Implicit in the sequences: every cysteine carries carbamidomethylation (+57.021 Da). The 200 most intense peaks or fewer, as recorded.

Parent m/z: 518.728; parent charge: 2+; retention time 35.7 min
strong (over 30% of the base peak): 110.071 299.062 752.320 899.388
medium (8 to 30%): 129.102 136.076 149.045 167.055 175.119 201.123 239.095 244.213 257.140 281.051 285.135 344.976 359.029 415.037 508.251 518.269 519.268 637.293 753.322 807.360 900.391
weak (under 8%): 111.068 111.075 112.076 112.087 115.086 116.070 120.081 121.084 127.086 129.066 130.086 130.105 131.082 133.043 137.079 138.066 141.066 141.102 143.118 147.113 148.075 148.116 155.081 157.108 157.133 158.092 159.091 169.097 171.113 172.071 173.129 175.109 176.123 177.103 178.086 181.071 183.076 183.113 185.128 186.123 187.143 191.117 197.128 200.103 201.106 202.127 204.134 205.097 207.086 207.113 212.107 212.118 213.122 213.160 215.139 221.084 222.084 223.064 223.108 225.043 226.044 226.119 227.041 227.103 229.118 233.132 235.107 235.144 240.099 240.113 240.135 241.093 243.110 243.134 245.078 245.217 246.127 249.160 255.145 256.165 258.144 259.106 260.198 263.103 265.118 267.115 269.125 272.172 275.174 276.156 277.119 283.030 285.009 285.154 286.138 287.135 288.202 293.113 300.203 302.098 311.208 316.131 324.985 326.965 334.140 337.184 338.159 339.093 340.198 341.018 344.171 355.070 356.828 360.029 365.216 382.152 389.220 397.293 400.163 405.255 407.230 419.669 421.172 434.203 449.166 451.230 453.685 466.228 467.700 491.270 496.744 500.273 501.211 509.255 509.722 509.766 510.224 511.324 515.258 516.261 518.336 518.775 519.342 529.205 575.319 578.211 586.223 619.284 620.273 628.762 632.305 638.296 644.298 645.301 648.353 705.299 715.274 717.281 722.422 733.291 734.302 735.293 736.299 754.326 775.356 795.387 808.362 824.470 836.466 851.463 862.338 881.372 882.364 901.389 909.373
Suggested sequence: HFDEGFER, 99%
Calculated mass: 1035.4410 Da; Matched intensity: 43%; Protein's organism: Entamoeba histolytica; Measured neutral mass: 1035.441 Da; Order not fixed by the main ion series: none
Fragment assignments: y1 (175.119), y3 (451.230), y4 (508.251), y5 (637.293), y6 (752.320), y7 (899.388), b2 (285.135), b3 (400.163), b4 (529.205), b5 (586.223), b6 (733.291), b7 (862.338), y1-H2O (157.108), y1-NH3 (158.092), y2-NH3 (287.135), y3-NH3 (434.203), y5-H2O (619.284), y5-NH3 (620.273), y6-NH3 (735.293), y7-H2O (881.372), y7-NH3 (882.364), b3-H2O (382.152), a2 (257.140), a4 (501.211), a6 (705.299), prec-H2O++ (509.722), internal-GF-CO (177.103), internal-GF (205.097), internal-FD-CO (235.107), internal-DE (245.078), internal-FE-H2O (259.106), internal-FD (263.103), internal-FE (277.119), internal-DEG (302.098), internal-EGF-H2O (316.131), internal-EGF (334.140), internal-FDEG (449.166), H immonium (110.071), R-NH3 immonium (112.087), F immonium (120.081), H immonium M+1 (111.075), F immonium M+1 (121.084), y1 M+1 (176.123), a2 M+1 (258.144), b2 M+1 (286.138), y4 M+1 (509.255), prec-H2O++ M+1 (510.224), y5 M+1 (638.296), y6-NH3 M+1 (736.299), y6 M+1 (753.322), y6 M+2 (754.326), y7 M+1 (900.391), y7 M+2 (901.389)

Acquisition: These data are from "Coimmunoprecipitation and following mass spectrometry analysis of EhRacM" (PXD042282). Organism(s): Entamoeba histolytica HM-1:IMSS. Sample conditions: strain: HM-1:IMSS; material: trophozoites; genotype: empty vector (pEhEx-HA mock); treatment: DSP crosslinking; medium: BIS medium; extract: anti-HA co-immunoprecipitation eluate. Cleavage enzyme: trypsin. The measurements were made on Orbitrap Fusion Lumos.